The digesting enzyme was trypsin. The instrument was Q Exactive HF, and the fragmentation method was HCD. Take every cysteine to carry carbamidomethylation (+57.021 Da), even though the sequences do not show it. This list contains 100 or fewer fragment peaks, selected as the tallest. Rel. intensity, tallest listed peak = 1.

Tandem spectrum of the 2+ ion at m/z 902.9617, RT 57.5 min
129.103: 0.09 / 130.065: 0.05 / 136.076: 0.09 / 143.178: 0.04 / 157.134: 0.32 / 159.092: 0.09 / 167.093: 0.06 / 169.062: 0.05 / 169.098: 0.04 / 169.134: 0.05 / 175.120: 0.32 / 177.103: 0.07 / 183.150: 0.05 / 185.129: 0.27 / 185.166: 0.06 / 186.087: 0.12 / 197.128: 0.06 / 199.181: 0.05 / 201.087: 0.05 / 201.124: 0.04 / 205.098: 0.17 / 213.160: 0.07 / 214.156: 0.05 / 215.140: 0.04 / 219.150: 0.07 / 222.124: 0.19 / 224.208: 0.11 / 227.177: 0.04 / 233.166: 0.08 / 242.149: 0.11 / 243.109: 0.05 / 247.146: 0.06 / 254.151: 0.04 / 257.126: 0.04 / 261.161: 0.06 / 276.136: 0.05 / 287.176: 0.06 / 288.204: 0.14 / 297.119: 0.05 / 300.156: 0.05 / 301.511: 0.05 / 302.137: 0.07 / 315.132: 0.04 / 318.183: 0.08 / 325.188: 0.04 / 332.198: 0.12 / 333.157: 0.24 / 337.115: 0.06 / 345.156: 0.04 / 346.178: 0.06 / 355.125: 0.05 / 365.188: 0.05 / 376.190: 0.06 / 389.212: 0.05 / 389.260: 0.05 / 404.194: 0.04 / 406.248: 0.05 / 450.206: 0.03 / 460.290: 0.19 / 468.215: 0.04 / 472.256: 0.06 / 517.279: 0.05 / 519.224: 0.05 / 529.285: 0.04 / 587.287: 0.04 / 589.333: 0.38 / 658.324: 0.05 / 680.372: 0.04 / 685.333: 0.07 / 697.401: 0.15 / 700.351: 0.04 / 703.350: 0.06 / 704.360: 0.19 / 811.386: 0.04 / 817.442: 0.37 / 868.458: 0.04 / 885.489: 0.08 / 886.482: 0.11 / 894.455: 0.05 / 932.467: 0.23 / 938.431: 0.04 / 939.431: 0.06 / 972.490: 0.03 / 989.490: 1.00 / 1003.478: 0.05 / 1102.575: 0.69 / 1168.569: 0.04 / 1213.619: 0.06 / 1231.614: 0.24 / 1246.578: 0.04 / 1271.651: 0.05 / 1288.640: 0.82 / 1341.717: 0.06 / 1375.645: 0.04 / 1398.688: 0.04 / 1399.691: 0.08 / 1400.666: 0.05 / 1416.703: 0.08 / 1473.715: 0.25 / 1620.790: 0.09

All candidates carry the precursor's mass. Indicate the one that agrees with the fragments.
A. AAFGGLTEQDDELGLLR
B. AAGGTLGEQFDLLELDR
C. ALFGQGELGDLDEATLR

C, sequence ALFGQGELGDLDEATLR.

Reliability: 99%
What each peak is: y1 at 175.120; y2 at 288.204; y4 at 460.290; y5 at 589.333; y6 at 704.360; y7 at 817.442; y8 at 932.467; y9 at 989.490; y10 at 1102.575; y11 at 1231.614; y12 at 1288.640; y13 at 1416.703; y14 at 1473.715; y15 at 1620.790; b2 at 185.129; b3 at 332.198; b5 at 517.279; b7 at 703.350; y11-H2O at 1213.619; y13-H2O at 1398.688; y13-NH3 at 1399.691; y13-NH3^2 at 700.351; b7-H2O at 685.333; a2 at 157.134; parent-NH3^2 at 894.455; int(FG-CO) at 177.103; int(GQ) at 186.087; int(TL-H2O) at 197.128; int(EA) at 201.087; int(FG) at 205.098; int(TL) at 215.140; int(LF-CO) at 233.166; int(GQG) at 243.109; int(LF) at 261.161; int(QGE-H2O) at 297.119; int(GEL) at 300.156; int(EAT) at 302.137; int(QGE) at 315.132; int(LFG) at 318.183; int(FGQ) at 333.157